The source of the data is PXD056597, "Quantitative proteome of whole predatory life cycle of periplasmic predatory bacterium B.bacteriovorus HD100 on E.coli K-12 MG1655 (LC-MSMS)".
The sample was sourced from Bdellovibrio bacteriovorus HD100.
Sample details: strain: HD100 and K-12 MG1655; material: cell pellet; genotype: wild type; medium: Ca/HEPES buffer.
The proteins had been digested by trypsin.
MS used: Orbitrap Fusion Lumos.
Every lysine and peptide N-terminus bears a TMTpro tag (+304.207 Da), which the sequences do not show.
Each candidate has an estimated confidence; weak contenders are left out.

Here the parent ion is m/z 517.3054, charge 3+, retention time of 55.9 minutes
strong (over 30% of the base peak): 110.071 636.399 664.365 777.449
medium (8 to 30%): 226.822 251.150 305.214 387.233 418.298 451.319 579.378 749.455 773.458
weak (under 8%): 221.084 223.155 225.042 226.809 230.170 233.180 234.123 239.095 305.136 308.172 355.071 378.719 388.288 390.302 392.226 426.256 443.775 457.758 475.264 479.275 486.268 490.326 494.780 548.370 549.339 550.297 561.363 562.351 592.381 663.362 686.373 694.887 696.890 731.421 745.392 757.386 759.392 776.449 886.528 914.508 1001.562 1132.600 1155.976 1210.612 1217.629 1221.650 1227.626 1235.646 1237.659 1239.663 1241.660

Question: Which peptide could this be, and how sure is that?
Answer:
  LMDLHGQK | almost certain

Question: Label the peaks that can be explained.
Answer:
immonium H	110.071
int(LH-CO)	223.155
int(LH)	251.150
whole tag	305.214
int(LHG)	308.172
y4-NH3++	378.719
y4++	387.233
a1	390.302
b1	418.298
y5++	443.775
y1	451.319
b5++	457.758
b6++	486.268
b2	549.339
b7++	550.297
y2-H2O	561.363
y2-NH3	562.351
y2	579.378
y3	636.399
b3	664.365
a4	749.455
y4	773.458
b4	777.449
b5	914.508
y6	1001.562
y7	1132.600

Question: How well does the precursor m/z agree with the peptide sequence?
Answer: Calc. m/z 517.3054, error 0.0 ppm.

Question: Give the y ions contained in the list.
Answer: y1, y2, y3, y4, y5, y6 and y7.

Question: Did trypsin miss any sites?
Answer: There are none.